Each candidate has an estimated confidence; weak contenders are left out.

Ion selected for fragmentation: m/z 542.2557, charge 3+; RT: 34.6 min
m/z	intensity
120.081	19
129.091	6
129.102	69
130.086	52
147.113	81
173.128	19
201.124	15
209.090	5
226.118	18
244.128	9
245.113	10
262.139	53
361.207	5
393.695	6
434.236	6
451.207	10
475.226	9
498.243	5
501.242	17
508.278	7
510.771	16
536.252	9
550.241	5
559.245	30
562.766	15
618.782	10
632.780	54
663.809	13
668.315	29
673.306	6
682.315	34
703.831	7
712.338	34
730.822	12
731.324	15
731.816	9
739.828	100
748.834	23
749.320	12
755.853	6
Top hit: QSREERDSEFVDK (99%)
Mods: none
Molecular formula: C66H105N21O27
Theoretical neutral mass: 1623.7489 Da
Error: -2.2 ppm
Bonds covered: 8 of 12
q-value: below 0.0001
Order taken from the database: Q1-E4, S8-E9
What each peak is: b12^2 739.828; y1 147.113; y1-H2O 129.102; b10^2 632.780; y2 262.139; y1-NH3 130.086; b11^2 682.315; b9^2 559.245; imm. F 120.081; b4 501.242; y9^2 562.766; b12-H2O^2 M+1 731.324; b12-H2O^2 730.822; y2-NH3 245.113; b7^2 451.207; y2-H2O 244.128; prec-H2O^3 536.252; y4 508.278; b6^2 393.695; b11-H2O^2 673.306; b9-H2O^2 550.241; y3 361.207; y8^2 498.243

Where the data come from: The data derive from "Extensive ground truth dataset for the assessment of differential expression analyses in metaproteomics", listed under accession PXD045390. Digestion was done with trypsin. MS/MS on Orbitrap Exploris 480, fragmentation by HCD.